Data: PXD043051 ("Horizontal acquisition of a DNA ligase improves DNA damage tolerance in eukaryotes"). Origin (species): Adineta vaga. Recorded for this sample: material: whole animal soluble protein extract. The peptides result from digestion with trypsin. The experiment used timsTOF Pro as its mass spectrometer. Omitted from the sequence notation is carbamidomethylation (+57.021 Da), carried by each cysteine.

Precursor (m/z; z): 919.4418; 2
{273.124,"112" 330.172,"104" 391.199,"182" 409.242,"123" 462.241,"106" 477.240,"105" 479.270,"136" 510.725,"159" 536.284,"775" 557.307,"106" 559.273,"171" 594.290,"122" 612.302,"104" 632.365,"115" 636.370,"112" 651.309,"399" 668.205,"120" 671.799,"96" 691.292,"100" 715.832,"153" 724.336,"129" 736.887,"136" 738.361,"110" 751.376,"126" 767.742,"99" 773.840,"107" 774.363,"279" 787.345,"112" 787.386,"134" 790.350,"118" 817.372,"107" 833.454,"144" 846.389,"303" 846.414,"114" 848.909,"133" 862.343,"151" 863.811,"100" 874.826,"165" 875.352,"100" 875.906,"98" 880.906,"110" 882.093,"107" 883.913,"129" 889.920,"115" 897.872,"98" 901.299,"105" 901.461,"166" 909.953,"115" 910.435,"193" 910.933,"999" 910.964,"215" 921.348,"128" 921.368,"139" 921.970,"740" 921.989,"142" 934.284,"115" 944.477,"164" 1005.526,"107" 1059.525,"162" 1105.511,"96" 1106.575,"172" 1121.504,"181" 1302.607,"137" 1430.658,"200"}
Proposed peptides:
  RPAEEITFNEDGANFK (confidence 90%)
Intensity explained: 35%
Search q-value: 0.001
Precursor neutral mass: 1836.869 Da
Stretches of unproven order: R1-F8, N9-E10, G12-A13, N14-F15
Ions assigned:
- 910.933: precursor-NH3^2
- 536.284: y5
- 651.309: y6
- 846.389: b15^2
- 1430.658: b13
- 910.435: precursor-H2O^2
- 391.199: y3-NH3
- 944.477: b8
- 715.832: b13^2
- 1302.607: b11
- 594.290: b10^2
- 462.241: y4-NH3
- 671.799: b12-NH3^2